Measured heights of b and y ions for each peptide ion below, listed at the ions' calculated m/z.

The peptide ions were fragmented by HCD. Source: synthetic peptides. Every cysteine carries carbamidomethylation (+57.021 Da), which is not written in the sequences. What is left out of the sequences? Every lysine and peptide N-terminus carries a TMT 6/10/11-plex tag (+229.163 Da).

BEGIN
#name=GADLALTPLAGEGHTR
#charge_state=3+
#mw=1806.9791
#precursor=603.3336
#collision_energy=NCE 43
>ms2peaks
657.377/100 = b5+
473.256/94 = b3+
586.340/71 = b4+
727.348/35 = y7+
937.485/25 = y9+
470.247/24 = y4+
656.311/21 = y6+
770.461/17 = b6+
840.432/14 = y8+
175.119/13 = y1+
276.167/6 = y2+
358.229/6 = b2+
287.192/4 = b1+
413.226/3 = y3+
599.290/3 = y5+
871.509/3 = b7+
328.659/2 = y6++
364.178/2 = y7++
469.246/2 = y9++
1038.533/2 = y10+
END

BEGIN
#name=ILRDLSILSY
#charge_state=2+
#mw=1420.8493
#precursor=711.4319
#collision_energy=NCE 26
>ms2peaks
577.379/100 = b8++
620.895/78 = b9++
1153.751/31 = b8+
269.113/29 = y2+
520.837/23 = b7++
1040.667/23 = b7+
727.466/16 = b4+
1079.609/10 = y9+
182.081/9 = y1+
382.197/7 = y3+
927.582/6 = b6+
840.550/5 = b5+
END

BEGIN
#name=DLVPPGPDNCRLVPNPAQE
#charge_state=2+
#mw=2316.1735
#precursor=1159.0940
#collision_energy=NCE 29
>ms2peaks
557.350/100 = b3+
880.923/48 = y16++
458.281/38 = b2+
1760.839/21 = y16+
345.197/13 = b1+
444.209/7 = y4+
655.305/7 = y6+
1297.632/5 = y11+
654.402/4 = b4+
1566.733/4 = y14+
1663.786/4 = y15+
832.396/3 = y15++
937.493/3 = b15++
1021.538/3 = b17++
1085.568/3 = b18++
831.945/2 = b13++
1020.556/2 = b8+
1662.884/2 = b13+
276.119/1 = y2+
1509.711/1 = y13+
END

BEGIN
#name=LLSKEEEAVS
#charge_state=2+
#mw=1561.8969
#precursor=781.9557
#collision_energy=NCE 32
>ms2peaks
679.900/100 = b8++
729.434/96 = b9++
644.382/58 = b7++
343.254/21 = b1+
579.860/21 = b6++
515.339/12 = b5++
456.338/10 = b2+
1107.573/5 = y8+
1220.657/5 = y9+
543.370/3 = b3+
205.118/2 = y2+
1020.541/1 = y7+
END

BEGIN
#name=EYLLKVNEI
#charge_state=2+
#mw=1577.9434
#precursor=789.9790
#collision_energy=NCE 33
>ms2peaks
724.432/100 = b8++
553.355/58 = b5++
602.889/58 = b6++
659.910/47 = b7++
359.213/45 = b1+
635.360/28 = b3+
522.276/26 = b2+
748.444/21 = b4+
831.514/21 = y5+
944.598/14 = y6+
1220.745/13 = y8+
1057.682/9 = y7+
375.187/2 = y3+
1105.702/2 = b5+
1204.771/2 = b6+
END

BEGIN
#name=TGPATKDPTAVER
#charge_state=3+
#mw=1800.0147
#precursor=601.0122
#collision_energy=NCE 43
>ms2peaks
672.367/100 = y6+
175.119/39 = y1+
565.335/31 = b7++
388.239/14 = b2+
556.329/12 = b4+
331.218/11 = b1+
507.821/6 = b6++
664.385/6 = b9++
657.377/5 = b5+
304.162/4 = y2+
474.267/4 = y4+
699.903/3 = b10++
787.394/3 = y7+
403.230/2 = y3+
575.315/2 = y5+
707.399/2 = y11++
485.292/1 = b3+
735.909/1 = y12++
END

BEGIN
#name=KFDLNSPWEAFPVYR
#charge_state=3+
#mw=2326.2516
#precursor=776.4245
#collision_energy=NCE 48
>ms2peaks
425.265/100 = b3++
175.119/34 = y1+
538.829/19 = b5++
534.303/18 = y4+
752.409/12 = y6+
849.523/12 = b3+
587.428/11 = b1+
582.345/9 = b6++
294.218/8 = b1++
338.182/8 = y2+
481.807/7 = b4++
881.452/6 = y7+
681.372/5 = y5+
367.752/4 = b2++
437.251/3 = y3+
1076.651/3 = b5+
1164.584/3 = y9+
630.871/2 = b7++
734.497/2 = b2+
1067.531/2 = y8+
723.911/1 = b8++
END

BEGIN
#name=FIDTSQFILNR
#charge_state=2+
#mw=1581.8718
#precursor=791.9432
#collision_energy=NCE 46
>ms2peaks
605.350/100 = b3+
175.119/90 = y1+
377.239/89 = b1+
921.488/43 = b6+
490.323/36 = b2+
706.397/36 = b4+
793.429/35 = b5+
978.537/30 = y8+
289.162/18 = y2+
662.398/15 = y5+
402.246/14 = y3+
515.330/12 = y4+
1068.556/10 = b7+
877.489/9 = y7+
1093.564/6 = y9+
790.457/4 = y6+
1206.648/3 = y10+
END

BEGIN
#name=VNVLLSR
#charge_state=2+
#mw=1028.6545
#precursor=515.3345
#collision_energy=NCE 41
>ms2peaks
542.350/100 = b3+
655.434/66 = b4+
175.119/63 = y1+
443.282/54 = b2+
701.430/24 = y6+
329.239/19 = b1+
768.518/14 = b5+
262.151/11 = y2+
488.319/9 = y4+
375.235/8 = y3+
587.388/7 = y5+
END

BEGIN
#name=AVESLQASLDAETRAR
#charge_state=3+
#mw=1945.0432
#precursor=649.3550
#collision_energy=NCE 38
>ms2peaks
352.196/100 = y6++
616.350/87 = b4+
729.434/46 = b5+
252.156/42 = y4++
529.318/33 = b3+
175.119/30 = y1+
857.493/24 = b6+
301.207/19 = b1+
400.276/18 = b2+
703.385/18 = y6+
709.373/12 = y13++
246.156/11 = y2+
503.305/9 = y4+
509.767/9 = y9++
823.429/9 = y15++
886.473/9 = b15++
928.530/9 = b7+
545.286/8 = y10++
818.411/8 = y7+
409.709/7 = y7++
773.895/7 = y14++
850.954/7 = b14++
1018.528/7 = y9+
1243.673/7 = b10+
609.315/6 = y11++
1015.562/6 = b8+
632.347/5 = y5+
1089.565/5 = y10+
466.251/4 = y8++
665.857/4 = y12++
931.496/4 = y8+
316.677/3 = y5++
402.257/2 = y3+
201.632/1 = y3++
END

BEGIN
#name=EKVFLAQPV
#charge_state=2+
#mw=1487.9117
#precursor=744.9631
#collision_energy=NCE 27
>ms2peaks
637.897/100 = b7++
215.139/33 = y2+
573.868/12 = b6++
1274.787/8 = b7+
538.349/6 = b5++
1146.729/4 = b6+
481.807/3 = b4++
343.198/2 = y3+
1075.692/2 = b5+
686.424/1 = b8++
END

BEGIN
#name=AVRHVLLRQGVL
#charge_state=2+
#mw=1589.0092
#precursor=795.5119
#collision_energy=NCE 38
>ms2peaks
587.890/100 = b8++
1034.647/94 = y9+
301.207/50 = b1+
556.377/50 = b3+
729.965/42 = b11++
897.588/42 = y8+
680.430/39 = b10++
400.276/36 = b2+
509.840/36 = b7++
453.298/33 = b6++
685.436/33 = y6+
651.920/25 = b9++
693.436/25 = b4+
798.520/25 = y7+
1018.672/25 = b7+
792.504/22 = b5+
572.352/19 = y5+
645.412/17 = y11++
231.170/14 = y2+
END